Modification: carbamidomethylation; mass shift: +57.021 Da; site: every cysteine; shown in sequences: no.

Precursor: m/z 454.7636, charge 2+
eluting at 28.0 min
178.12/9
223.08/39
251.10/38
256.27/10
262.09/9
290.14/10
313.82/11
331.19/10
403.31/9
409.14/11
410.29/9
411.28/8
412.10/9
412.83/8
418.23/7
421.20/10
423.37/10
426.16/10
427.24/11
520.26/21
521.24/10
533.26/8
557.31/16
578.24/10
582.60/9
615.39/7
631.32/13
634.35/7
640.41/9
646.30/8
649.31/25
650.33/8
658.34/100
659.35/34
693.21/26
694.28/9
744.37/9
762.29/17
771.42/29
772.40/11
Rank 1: HITPEAIK (firm)
Modifications: none; Elemental formula: C41H69N11O12; Mass error: -0.1 ppm; Matched intensity: 59%; Cleavages seen: 6 of 7; Protein match: Cytochrome c oxidase subunit IV (TCDM_05015, V5BF65); Location: 270-277; Protein's organism: Trypanosoma cruzi
Identified fragments: 658.34: y6; 223.08: a2; 251.10: b2; 659.35: y6 M+1; 771.42: y7; 649.31: b6; 762.29: b7; 557.31: y5; 631.32: b6-H2O; 772.40: y7 M+1; 331.19: y3; 421.20: a4; 578.24: b5; 744.37: b7-H2O; 650.33: b6 M+1

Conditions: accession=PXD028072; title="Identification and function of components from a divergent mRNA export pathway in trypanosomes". The sample material stems from Trypanosoma cruzi Dm28c. Affinity-purified proteins were run into 4–12% NuPAGE gel, silver-stained, excised and digested in-gel with trypsin; peptides were analysed by nano LC-MS/MS on C18 with an Orbitrap (data-dependent CID). The sample: strain: Dm28c; genotype: wild type. For digestion, trypsin was used. The peptides were measured on LTQ Orbitrap XL ETD. Fragment m/z values are accurate only to about 0.5.